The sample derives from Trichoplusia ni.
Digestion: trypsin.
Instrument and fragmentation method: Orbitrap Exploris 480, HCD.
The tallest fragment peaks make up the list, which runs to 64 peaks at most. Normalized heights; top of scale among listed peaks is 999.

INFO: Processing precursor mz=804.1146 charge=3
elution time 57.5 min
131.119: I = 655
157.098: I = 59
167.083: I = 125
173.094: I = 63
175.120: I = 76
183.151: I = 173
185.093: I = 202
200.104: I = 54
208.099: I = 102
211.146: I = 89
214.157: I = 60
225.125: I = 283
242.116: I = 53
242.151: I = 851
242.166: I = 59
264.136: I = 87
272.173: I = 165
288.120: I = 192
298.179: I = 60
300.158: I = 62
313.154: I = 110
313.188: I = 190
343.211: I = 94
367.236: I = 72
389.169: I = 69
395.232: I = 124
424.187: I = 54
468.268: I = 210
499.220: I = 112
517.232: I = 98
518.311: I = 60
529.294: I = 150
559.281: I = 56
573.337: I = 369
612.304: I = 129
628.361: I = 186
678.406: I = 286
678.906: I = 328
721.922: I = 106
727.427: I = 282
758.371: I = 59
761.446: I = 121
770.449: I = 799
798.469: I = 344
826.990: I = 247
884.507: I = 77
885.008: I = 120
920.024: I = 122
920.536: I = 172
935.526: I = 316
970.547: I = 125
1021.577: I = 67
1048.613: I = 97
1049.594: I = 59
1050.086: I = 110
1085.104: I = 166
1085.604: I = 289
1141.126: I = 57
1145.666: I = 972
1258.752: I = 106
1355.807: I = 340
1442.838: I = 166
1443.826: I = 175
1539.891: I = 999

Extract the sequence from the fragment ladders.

The precursor's neutral mass is 2409.322 Da, given m/z 804.1146 and charge 3+.

From a start of water plus a proton (19.018), the y ions read from the C-terminal end:
y1 175.120: +156.102 = R
y2 272.173: +97.053 = P
y3 343.211: +71.038 = A
y4 529.294: +186.083 = W
y5 628.361: +99.067 = V
y6 727.427: +99.066 = V
y7 798.469: +71.042 = A
y8 935.526: +137.057 = H
y9 1048.613: +113.087 = L/I
y10 1145.666: +97.053 = P
y11 1258.752: +113.086 = L/I
y12 1355.807: +97.055 = P
y13 1442.838: +87.031 = S
y14 1539.891: +97.053 = P
Gap between the last y ion and the whole peptide (MH+): 870.44 = a gap (residues unknown)

b ions read from the N-terminal end; the starting point is a proton (1.007):
b2 242.151: +241.144 = a gap that fits L/I + Q (order open)
b3 313.188: +71.037 = A
b(n) 758.371: +445.183 = a gap (residues unknown)

b 758.371 plus y 1539.891 differs from the neutral mass plus two protons by 113.07 = L/I

Result: <241.144>A<445.183>LPSPLPLHAVVWAPR, incomplete where a mass is shown. Leu and Ile weigh the same, so both are written L.

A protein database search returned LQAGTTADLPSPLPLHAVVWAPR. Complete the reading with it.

241.144: LQ, 241.143 by calculation
445.183: GTTAD, 445.181 by calculation
Calculated mass 2409.317 Da; observed 2409.322 Da.

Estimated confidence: 0.99
Identified fragments: internal PS-CO (157.098); internal PS-H2O (167.083); internal TA (173.094); y1 (175.120); internal LP-CO (183.151); internal PS (185.093); internal QA (200.104); internal LP (211.146); a2 (214.157); b2-NH3 (225.125); b2 (242.151); y2 (272.173); internal TAD (288.120); internal LPS (298.179); internal ADL (300.158); b3 (313.188); y3 (343.211); internal TTAD (389.169); internal LPSP (395.232); y8++ (468.268); internal PLHAV (518.311); y4 (529.294); y10++ (573.337); y5 (628.361); y12++ (678.406); y12++ 13C (678.906); y13++ (721.922); y6 (727.427); b8 (758.371); y14-H2O++ (761.446); y14++ (770.449); y7 (798.469); y15++ (826.990); y16++ (884.507); y16++ 13C (885.008); y17++ (920.024); y8 (935.526); y18++ (970.547); y9 (1048.613); y21++ (1085.104); y21++ 13C (1085.604); y10 (1145.666); y11 (1258.752); y12 (1355.807); y13 (1442.838); y14 (1539.891)